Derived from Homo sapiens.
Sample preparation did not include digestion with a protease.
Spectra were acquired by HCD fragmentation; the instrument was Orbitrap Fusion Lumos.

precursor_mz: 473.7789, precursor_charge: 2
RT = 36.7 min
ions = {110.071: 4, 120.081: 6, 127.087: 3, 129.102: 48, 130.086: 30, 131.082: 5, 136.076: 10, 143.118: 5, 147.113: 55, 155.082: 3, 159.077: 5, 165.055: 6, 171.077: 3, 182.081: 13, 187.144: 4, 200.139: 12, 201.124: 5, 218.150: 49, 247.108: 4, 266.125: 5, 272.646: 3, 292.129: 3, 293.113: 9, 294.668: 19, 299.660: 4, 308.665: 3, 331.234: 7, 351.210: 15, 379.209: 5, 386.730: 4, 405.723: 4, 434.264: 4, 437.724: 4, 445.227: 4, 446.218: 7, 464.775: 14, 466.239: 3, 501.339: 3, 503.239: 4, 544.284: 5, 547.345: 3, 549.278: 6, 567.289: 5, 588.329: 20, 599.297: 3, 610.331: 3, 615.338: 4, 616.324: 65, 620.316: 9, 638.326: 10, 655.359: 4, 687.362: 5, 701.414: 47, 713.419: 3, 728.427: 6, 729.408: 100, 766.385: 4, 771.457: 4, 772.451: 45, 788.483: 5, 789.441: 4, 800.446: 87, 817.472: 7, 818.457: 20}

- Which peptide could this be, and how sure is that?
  {"GTMRGIIAK": "99%"}

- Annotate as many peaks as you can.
  y1 (147.113), y2 (218.150), y3 (331.234), y5 (501.339), y7 (788.483), b2 (159.077), b4 (446.218), b5 (503.239), b6 (616.324), b6++ (308.665), b7 (729.408), b8 (800.446), y1-H2O (129.102), y1-NH3 (130.086), y2-H2O (200.139), y2-NH3 (201.124), y7-NH3 (771.457), b6-NH3 (599.297), b6-H2O++ (299.660), a2 (131.082), a6 (588.329), a7 (701.414), a8 (772.451), p-H2O++ (464.775)

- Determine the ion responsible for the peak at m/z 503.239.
  m/z 503.239 is identified as b5, representing the first 5 residues (GTMRG), charge 1+.